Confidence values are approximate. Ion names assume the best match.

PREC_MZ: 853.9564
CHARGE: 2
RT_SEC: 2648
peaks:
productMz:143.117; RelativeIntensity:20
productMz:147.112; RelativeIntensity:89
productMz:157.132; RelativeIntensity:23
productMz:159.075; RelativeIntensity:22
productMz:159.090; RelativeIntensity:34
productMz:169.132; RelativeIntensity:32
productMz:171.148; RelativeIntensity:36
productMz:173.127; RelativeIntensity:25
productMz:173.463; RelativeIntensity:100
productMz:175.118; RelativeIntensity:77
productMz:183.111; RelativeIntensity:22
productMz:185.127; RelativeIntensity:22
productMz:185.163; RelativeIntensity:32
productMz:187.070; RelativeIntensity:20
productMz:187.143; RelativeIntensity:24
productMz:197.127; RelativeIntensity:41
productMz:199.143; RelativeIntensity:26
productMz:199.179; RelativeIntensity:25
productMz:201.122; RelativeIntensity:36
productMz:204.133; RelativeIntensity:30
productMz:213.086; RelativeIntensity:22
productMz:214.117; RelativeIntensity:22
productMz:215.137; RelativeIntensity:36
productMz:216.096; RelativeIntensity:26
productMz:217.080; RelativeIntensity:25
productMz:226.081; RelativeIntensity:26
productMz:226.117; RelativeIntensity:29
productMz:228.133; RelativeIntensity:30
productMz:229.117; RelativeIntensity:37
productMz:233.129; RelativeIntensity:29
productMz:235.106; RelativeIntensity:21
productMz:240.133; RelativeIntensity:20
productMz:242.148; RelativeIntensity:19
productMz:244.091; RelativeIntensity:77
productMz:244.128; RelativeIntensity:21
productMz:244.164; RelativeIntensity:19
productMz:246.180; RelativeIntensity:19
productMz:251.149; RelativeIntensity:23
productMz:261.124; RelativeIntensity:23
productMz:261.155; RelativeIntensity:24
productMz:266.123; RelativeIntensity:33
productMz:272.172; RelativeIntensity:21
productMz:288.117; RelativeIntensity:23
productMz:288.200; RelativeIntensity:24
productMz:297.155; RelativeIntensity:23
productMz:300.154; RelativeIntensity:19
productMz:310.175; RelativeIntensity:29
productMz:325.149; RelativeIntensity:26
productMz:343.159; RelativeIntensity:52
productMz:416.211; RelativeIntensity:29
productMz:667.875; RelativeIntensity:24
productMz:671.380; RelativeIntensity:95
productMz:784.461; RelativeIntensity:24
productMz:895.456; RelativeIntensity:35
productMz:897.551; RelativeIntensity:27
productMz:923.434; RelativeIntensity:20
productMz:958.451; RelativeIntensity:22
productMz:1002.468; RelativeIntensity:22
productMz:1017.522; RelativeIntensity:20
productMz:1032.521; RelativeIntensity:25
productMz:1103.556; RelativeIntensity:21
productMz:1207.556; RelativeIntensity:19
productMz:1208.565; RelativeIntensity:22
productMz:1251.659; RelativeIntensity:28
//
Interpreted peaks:
175.12 y_1
216.10 a_2
226.08 b_2-18
226.12 PAG internal
244.09 b_2
288.20 y_2
325.15 b_3-18
343.16 b_3
671.38 y_7
784.46 y_8
897.55 y_9
923.43 b_8
1251.66 y_12
Proposed peptides:
1. ENVIC[Carbamidomethyl]GHLIPAGTGLR: high
Modified residues: carbamidomethylation on C5; Molecular formula: C73H123N23O22S; Calculated mass: 1705.8934 Da; Error: +2.9 ppm; Explained intensity: 27%; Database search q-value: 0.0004; Precursor neutral mass: 1705.898 Da; Residues whose order the peaks leave open: E1-N2, C5-H7, P10-G14

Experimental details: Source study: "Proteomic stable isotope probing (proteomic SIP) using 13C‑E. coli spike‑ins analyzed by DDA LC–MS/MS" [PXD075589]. Experimental condition: organism: mouse gut microbiome with Escherichia coli spike-in; material: feces peptides spiked with E. coli peptides; treatment: 13C-labeled E. coli peptide spike-in; dose: 50 atom% 13C. The proteins were cleaved with trypsin. Fragmentation: HCD; instrument: Orbitrap Fusion.